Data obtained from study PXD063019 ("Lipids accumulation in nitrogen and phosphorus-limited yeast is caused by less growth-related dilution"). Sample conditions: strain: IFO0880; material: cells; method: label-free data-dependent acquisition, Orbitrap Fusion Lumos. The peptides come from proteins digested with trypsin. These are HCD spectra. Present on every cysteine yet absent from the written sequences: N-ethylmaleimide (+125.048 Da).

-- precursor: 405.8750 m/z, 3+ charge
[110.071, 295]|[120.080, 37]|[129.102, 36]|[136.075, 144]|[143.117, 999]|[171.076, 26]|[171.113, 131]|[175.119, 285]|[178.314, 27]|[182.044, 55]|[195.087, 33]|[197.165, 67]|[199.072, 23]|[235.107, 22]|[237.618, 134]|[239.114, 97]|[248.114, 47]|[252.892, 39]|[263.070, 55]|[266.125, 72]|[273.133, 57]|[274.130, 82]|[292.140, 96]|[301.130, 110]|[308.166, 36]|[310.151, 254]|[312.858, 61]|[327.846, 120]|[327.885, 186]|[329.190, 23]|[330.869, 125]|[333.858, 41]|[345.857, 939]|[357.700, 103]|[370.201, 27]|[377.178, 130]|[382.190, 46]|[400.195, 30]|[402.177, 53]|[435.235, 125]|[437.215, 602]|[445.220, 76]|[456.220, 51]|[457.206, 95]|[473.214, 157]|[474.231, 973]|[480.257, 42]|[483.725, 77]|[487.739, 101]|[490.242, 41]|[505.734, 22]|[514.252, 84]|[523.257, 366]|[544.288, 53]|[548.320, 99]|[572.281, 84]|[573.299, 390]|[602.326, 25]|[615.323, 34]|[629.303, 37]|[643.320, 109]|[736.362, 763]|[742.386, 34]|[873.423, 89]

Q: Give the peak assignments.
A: 175.119 y1, 377.178 y3, 474.231 y4, 237.618 y4^2, 573.299 y5, 736.362 y6, 873.423 y7, 437.215 y7^2, 487.739 y8^2, 523.257 y9^2, 171.113 b2, 480.257 b5, 643.320 b6, 742.386 b7, 456.220 y4-H2O, 457.206 y4-NH3, 514.252 y9-H2O^2, 143.117 a2, 615.323 a6, 400.195 precursor-NH3^3, 239.114 internal-TH, 273.133 internal-HY-CO, 292.140 internal-ATH-H2O, 301.130 internal-HY, 310.151 internal-ATH, 402.177 internal-THY, 473.214 internal-ATHY, 110.071 immonium H, 136.075 immonium Y

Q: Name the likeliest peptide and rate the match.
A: {"GLATHYVPSDR": "99%"}

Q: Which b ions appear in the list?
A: b2, b5, b6 and b7.

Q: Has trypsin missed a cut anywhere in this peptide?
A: No missed sites.